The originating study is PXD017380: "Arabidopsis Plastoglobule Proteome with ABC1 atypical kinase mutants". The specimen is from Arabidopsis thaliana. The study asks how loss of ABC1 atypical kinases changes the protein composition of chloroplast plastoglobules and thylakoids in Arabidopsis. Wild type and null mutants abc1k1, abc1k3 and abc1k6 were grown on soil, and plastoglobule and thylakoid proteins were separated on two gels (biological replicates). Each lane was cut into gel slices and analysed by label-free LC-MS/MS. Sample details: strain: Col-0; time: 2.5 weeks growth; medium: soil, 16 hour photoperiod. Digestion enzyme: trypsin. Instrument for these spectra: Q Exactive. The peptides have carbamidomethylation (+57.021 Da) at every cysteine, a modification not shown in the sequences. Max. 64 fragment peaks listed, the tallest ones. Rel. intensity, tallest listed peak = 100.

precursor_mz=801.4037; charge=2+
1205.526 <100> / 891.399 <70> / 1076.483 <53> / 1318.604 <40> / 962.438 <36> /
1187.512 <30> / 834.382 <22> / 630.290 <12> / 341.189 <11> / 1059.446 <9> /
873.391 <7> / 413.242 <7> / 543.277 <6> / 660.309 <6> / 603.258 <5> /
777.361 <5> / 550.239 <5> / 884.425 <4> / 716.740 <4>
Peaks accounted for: 341.19 -> y3 +GHK, 630.29 -> y6 +SSD, 777.36 -> y7 +F, 834.38 -> y8 +G, 891.40 -> y9 +G, 962.44 -> y10 +A, 1076.48 -> y11 +N, 1205.53 -> y12 +E, 603.26 -> y12++, 1318.60 -> y13 +I, 873.39 -> y9-H2O, 1059.45 -> y11-NH3, 1187.51 -> y12-H2O
Plausible peptides:
#1 GLLIENAGGFSSDGHK [confident]
Mods: none
Chemical formula: C69H108N20O24
Precursor error: +5.2 ppm
Matched intensity: 93%
Cleavages seen: 9 of 15
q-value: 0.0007
Neutral mass: 1600.793 Da
Specificity: one end was not made by the enzyme
Residues the ladder does not order: G1-L3, S11-D13, G14-K16